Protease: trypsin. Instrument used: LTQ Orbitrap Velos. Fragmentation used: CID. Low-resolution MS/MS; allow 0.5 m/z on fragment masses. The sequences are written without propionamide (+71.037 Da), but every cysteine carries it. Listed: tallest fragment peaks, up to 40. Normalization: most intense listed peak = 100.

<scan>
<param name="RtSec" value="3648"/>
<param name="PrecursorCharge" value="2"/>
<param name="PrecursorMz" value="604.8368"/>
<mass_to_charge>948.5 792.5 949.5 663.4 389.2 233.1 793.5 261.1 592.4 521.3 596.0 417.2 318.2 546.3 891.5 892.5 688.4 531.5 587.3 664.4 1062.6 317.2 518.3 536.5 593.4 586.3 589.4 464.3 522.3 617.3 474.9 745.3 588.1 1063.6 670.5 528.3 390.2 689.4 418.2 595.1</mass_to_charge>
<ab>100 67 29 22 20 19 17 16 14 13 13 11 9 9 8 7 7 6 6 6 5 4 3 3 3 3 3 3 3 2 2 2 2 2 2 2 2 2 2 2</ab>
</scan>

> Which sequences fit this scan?
FLGVEAAGFGLK
Assignment confidence: 99%

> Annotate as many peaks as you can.
233.1 a2, 261.1 b2, 317.2 y3, 318.2 b3, 389.2 a4, 417.2 b4, 418.2 b4 isotope, 464.3 y4, 474.9 y10^2, 518.3 a5, 521.3 y5, 522.3 y5 isotope, 528.3 b5-18, 531.5 y11^2, 546.3 b5, 589.4 a6, 592.4 y6, 593.4 y6 isotope, 596.0 parent-18^2, 617.3 b6, 663.4 y7, 664.4 y7 isotope, 670.5 b7-18, 688.4 b7, 689.4 b7 isotope, 745.3 b8, 792.5 y8, 793.5 y8 isotope, 891.5 y9, 892.5 b9, 948.5 y10, 949.5 b10, 1062.6 b11, 1063.6 b11 isotope

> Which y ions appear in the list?
y3, y4, y5, y6, y7, y8, y9, y10 and y11.

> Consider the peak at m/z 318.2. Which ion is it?
The signal at m/z 318.2 is annotated b3: the first 3 residues (FLG), charge 1+.

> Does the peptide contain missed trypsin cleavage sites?
Zero missed sites.

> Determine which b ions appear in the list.
b2, b3, b4, b5, b6, b7, b8, b9, b10 and b11.